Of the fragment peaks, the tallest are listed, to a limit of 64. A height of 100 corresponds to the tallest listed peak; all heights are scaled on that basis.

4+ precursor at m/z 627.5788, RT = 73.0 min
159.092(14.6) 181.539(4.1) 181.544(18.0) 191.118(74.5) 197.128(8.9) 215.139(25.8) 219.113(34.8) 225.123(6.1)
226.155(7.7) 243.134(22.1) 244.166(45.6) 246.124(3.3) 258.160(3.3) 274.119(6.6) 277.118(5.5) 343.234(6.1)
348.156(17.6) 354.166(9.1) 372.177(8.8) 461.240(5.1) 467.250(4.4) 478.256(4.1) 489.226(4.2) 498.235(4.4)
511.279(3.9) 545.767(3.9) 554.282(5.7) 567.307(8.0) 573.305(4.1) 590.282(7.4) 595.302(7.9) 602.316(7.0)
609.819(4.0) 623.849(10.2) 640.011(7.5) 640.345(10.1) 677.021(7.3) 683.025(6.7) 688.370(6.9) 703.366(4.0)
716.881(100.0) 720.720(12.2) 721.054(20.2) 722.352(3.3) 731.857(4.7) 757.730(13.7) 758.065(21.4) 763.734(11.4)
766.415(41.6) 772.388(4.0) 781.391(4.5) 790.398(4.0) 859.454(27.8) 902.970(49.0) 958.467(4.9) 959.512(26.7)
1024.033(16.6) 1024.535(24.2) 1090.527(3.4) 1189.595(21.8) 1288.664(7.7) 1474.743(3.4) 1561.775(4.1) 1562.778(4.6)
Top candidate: AFELELSWVGELTN[Ammonia-loss]GRHEIVPK - moderate
Precursor neutral mass: 2506.286 Da
Ions assigned:
159.092(14.6)(immonium W) 181.539(4.1)(n/a) 181.544(18.0)(n/a) 191.118(74.5)(a2) 197.128(8.9)(VP internal) 215.139(25.8)(LT internal) 219.113(34.8)(b2) 225.123(6.1)(EL-H2O internal)
226.155(7.7)(y2-H2O) 243.134(22.1)(EL internal) 244.166(45.6)(y2) 246.124(3.3)(SW-CO internal) 258.160(3.3)(n/a) 274.119(6.6)(SW internal) 277.118(5.5)(FE internal) 343.234(6.1)(y3)
348.156(17.6)(b3) 354.166(9.1)(ELE-H2O internal) 372.177(8.8)(ELE internal) 461.240(5.1)(b4) 467.250(4.4)(n/a) 478.256(4.1)(y13^3) 489.226(4.2)(n/a) 498.235(4.4)(n/a)
511.279(3.9)(y14^3) 545.767(3.9)(n/a) 554.282(5.7)(n/a) 567.307(8.0)(y10^2) 573.305(4.1)(y15^3) 590.282(7.4)(b5) 595.302(7.9)(n/a) 602.316(7.0)(y16^3)
609.819(4.0)(y21^4) 623.849(10.2)(y11^2) 640.011(7.5)(y17^3) 640.345(10.1)(y17^3+i) 677.021(7.3)(n/a) 683.025(6.7)(y18^3) 688.370(6.9)(y12^2) 703.366(4.0)(b6)
716.881(100.0)(y13^2) 720.720(12.2)(y19^3) 721.054(20.2)(y19^3+i) 722.352(3.3)(n/a) 731.857(4.7)(n/a) 757.730(13.7)(n/a) 758.065(21.4)(n/a) 763.734(11.4)(y20^3)
766.415(41.6)(y14^2) 772.388(4.0)(b7-H2O) 781.391(4.5)(n/a) 790.398(4.0)(b7) 859.454(27.8)(y15^2) 902.970(49.0)(y16^2) 958.467(4.9)(b8-H2O) 959.512(26.7)(y17^2)
1024.033(16.6)(y18^2) 1024.535(24.2)(y18^2+i) 1090.527(3.4)(n/a) 1189.595(21.8)(n/a) 1288.664(7.7)(n/a) 1474.743(3.4)(n/a) 1561.775(4.1)(n/a) 1562.778(4.6)(n/a)

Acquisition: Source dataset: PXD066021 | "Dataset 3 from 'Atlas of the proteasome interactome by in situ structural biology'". The sample originates from Homo sapiens. Recorded for this sample: strain: HCT116; material: cells; genotype: RPN11 biotin-TEV tagged knock-in; treatment: in situ SDA UV crosslinking. For digestion, trypsin was used. Instrument for these spectra: Orbitrap Eclipse.